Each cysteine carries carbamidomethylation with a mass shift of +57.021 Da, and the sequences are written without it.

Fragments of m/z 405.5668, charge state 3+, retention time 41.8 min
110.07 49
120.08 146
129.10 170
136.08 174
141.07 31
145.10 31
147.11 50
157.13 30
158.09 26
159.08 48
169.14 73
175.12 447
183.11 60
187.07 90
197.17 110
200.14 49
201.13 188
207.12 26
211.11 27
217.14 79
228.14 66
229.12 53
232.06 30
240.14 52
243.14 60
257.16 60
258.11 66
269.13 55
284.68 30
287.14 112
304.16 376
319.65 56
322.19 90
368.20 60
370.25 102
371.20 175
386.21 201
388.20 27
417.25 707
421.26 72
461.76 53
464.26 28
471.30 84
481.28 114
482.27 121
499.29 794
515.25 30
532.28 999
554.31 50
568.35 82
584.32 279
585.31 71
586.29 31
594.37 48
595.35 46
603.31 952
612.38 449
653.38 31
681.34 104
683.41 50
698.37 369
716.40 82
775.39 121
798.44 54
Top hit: KQELLADIQ[+0.9840]R
ID confidence: 0.99
PTMs: deamidation on Q9 | Molecular formula: C52H91N15O18 | Precursor error: +9.8 ppm | Bonds covered: 8 of 9 | Protein match: Cytohesin-1 (CYTH1, Q15438) | Organism: Homo sapiens | Neutral mass: 1213.679 Da
Annotation: 120.08 is b2-H2O++, 158.09 is y1-NH3, 159.08 is int(AD-CO), 175.12 is y1, 187.07 is int(AD), 201.13 is int(DI-CO), 229.12 is int(DI), 240.14 is b2-NH3, 243.14 is int(EL), 257.16 is b2, 258.11 is int(QE), 287.14 is y2-NH3, 304.16 is y2, 368.20 is b3-H2O, 371.20 is int(QEL), 386.21 is b3, 417.25 is y3, 471.30 is a4, 481.28 is b4-H2O, 482.27 is b4-NH3, 499.29 is b4, 515.25 is y4-NH3, 532.28 is y4, 585.31 is y5-H2O, 586.29 is y5-NH3, 594.37 is b5-H2O, 595.35 is b5-NH3, 603.31 is y5, 612.38 is b5, 683.41 is b6, 716.40 is y6, 798.44 is b7

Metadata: The analysed material came from Homo sapiens. Digest: trypsin. Note that fragmentation was by HCD.